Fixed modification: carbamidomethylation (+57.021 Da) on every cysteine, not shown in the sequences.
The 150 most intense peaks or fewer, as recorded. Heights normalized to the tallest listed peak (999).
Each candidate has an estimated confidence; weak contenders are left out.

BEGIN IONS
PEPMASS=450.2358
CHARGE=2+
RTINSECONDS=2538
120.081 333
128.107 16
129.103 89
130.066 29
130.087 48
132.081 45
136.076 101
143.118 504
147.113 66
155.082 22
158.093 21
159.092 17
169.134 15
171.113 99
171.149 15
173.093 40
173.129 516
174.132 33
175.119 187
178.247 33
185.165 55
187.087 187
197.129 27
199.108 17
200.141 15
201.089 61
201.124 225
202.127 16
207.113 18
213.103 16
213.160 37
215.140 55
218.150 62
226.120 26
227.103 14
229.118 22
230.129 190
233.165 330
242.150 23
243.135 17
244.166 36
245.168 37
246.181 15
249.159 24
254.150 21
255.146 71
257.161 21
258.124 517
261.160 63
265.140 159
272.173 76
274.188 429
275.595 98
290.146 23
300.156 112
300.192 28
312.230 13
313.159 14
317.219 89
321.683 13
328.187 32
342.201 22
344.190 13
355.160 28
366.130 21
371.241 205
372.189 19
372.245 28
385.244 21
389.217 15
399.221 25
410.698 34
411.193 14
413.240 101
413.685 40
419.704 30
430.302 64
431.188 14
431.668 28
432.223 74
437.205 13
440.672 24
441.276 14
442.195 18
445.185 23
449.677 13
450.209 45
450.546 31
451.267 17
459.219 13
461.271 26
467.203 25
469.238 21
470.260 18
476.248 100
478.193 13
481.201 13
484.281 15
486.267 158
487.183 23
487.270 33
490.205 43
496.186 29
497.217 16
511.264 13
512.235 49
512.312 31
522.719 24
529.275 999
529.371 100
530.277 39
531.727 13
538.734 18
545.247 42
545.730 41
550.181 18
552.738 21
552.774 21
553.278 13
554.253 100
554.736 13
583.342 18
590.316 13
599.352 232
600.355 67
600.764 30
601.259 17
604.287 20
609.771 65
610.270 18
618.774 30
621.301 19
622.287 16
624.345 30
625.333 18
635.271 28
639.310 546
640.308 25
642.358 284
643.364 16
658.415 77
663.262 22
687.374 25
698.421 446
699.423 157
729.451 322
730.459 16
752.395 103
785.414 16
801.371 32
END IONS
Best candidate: FLYSDVR
Match probability: 99%
PTMs: none | Bonds covered: 6 of 6 | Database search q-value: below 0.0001 | Neutral mass: 898.457 Da
Fragment matches: F immonium at 120.08, Y immonium at 136.08, y1-NH3+ at 158.09, y1+ at 175.12, a2+ at 233.17, y2-NH3+ at 257.16, b2+ at 261.16, y2+ at 274.19, int YSD at 366.13, y3-NH3+ at 372.19, y3+ at 389.22, y4-NH3+ at 459.22, y4+ at 476.25, y5-H2O+ at 621.30, y5-NH3+ at 622.29, y5+ at 639.31, y6+ at 752.40
Probably mixed in: GIAEVIVAK (2+, m/z 450.28): y1+ at 147.11, b2+ at 171.11, y2+ at 218.15, b3+ at 242.15, y3+ at 317.22, y4+ at 430.30, b5+ at 470.26, y5+ at 529.37, b6+ at 583.34, y6+ at 658.42, y7+ at 729.45

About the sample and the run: Sample organism: Moorella thermoacetica ATCC 39073. Conditions of this sample: strain: ATCC 39073. Digestion was done with trypsin. The instrument in this experiment was Orbitrap Fusion Lumos; ions were fragmented by HCD.